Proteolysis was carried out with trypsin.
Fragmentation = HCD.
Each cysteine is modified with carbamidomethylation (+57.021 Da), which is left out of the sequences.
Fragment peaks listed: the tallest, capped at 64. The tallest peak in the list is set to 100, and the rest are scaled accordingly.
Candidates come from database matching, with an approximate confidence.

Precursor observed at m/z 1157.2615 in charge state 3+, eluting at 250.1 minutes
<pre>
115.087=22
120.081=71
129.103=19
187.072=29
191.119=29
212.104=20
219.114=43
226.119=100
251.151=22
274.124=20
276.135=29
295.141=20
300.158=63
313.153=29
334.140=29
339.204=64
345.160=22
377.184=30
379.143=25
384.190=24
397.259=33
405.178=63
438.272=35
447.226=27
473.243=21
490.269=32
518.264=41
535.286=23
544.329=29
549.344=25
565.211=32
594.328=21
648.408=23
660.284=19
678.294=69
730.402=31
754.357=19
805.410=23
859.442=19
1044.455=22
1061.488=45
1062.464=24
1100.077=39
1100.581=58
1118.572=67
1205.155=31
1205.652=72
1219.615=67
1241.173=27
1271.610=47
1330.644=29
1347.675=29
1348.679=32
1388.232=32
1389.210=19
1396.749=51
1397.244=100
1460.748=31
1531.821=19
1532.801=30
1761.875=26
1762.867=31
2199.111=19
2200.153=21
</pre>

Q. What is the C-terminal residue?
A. Lysine, i.e. K.

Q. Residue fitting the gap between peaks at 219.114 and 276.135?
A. The residue matching the gap of 57.021 is glycine (G), residue mass 57.021.

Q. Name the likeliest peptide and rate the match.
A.
1) AFGELCPNTAPLPQLVTEALQTGTTEWFHLK, confident

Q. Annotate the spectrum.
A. 397.259 [y3], 544.329 [y4], 730.402 [y5], 859.442 [y6], 1118.572 [y9], 1219.615 [y10], 1347.675 [y11], 1460.748 [y12], 1531.821 [y13], 1761.875 [y15], 2199.111 [y19], 1100.077 [y19++], 1205.155 [y21++], 1396.749 [y25++], 219.114 [b2], 276.135 [b3], 405.178 [b4], 518.264 [b5], 678.294 [b6], 1061.488 [b10], 1271.610 [b12], 129.103 [y1-H2O], 1330.644 [y11-NH3], 1388.232 [y25-NH3++], 660.284 [b6-H2O], 1044.455 [b10-NH3], 191.119 [a2], 377.184 [a4], 490.269 [a5], 187.072 [internal GE], 212.104 [internal PN], 226.119 [internal PQ], 251.151 [internal HL], 274.124 [internal LC], 295.141 [internal PNT-H2O], 300.158 [internal GEL], 313.153 [internal PNT], 334.140 [internal FGE], 339.204 [internal LPQ], 384.190 [internal PNTA], 438.272 [internal PQLV], 447.226 [internal FGEL], 549.344 [internal PLPQL], 594.328 [internal PNTAPL], 648.408 [internal PLPQLV], 120.081 [imm F], 1100.581 [y19++ 13C], 1205.652 [y21++ 13C], 1348.679 [y11 13C], 1397.244 [y25++ 13C], 1762.867 [y15 13C]

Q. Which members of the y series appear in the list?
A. y3, y4, y5, y6, y9, y10, y11, y12, y13, y15, y19, y21 and y25.